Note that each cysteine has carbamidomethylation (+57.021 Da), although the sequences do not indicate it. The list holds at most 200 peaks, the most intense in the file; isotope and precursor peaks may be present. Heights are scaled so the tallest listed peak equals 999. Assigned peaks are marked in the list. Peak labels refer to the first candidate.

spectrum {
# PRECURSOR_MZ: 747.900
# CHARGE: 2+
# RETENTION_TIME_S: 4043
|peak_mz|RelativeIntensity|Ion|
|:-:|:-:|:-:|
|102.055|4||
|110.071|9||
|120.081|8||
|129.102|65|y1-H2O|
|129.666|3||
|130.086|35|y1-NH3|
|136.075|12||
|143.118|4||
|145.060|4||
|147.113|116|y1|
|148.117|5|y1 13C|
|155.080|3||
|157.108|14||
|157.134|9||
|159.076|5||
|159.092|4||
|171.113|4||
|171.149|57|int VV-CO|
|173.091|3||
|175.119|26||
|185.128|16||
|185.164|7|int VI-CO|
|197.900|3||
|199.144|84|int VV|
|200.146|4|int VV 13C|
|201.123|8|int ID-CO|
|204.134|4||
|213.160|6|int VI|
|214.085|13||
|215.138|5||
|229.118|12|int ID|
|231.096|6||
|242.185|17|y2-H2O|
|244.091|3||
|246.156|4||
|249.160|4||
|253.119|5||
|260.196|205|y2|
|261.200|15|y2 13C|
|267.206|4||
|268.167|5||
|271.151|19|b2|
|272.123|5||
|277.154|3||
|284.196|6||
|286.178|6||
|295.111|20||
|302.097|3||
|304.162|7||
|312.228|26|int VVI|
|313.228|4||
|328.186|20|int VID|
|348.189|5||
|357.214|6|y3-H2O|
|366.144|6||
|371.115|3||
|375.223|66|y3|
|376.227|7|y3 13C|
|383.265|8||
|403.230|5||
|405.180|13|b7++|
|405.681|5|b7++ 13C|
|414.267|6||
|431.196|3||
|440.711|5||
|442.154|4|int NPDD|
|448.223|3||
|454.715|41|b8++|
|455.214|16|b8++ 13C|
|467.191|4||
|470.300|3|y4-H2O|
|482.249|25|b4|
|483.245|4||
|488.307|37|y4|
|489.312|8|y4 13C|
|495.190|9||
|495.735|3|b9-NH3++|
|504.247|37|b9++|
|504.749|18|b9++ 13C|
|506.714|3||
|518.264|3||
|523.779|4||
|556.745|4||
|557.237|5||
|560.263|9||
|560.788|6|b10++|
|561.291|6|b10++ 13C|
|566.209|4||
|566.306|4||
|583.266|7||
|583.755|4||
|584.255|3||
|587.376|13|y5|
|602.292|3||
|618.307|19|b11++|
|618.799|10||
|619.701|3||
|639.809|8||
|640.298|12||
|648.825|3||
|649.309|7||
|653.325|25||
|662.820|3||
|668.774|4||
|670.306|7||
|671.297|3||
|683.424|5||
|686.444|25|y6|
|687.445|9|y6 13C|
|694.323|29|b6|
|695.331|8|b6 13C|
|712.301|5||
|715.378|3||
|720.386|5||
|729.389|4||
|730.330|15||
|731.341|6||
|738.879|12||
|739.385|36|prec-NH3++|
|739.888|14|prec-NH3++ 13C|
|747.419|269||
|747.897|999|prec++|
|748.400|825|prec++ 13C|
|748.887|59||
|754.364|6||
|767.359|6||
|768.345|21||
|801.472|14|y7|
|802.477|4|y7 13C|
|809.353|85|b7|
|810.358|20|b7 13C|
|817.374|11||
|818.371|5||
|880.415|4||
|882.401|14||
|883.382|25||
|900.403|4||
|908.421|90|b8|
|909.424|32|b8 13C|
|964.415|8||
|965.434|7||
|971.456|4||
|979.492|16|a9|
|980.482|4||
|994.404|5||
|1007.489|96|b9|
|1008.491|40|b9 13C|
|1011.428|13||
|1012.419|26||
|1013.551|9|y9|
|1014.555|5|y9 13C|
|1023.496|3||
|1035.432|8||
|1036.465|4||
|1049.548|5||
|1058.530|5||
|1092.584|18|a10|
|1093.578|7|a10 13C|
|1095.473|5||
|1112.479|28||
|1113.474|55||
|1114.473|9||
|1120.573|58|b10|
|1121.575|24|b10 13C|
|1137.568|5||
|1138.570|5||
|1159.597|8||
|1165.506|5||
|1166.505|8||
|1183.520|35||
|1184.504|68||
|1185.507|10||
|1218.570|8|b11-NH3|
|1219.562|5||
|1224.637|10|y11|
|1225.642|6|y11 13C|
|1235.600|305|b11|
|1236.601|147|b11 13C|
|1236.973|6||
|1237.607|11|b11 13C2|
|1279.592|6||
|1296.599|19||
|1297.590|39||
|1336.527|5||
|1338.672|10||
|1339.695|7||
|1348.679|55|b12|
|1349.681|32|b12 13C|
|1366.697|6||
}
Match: RNPNPDDVVIDIK (confidence 0.99)
Monoisotopic mass: 1493.7838 Da | Matched intensity: 75% | Bonds covered: 9 of 12 | Measured neutral mass: 1493.785 Da

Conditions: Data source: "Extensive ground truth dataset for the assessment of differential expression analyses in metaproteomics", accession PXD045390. The peptides result from digestion with trypsin. Run on Orbitrap Exploris 480, fragmented with HCD.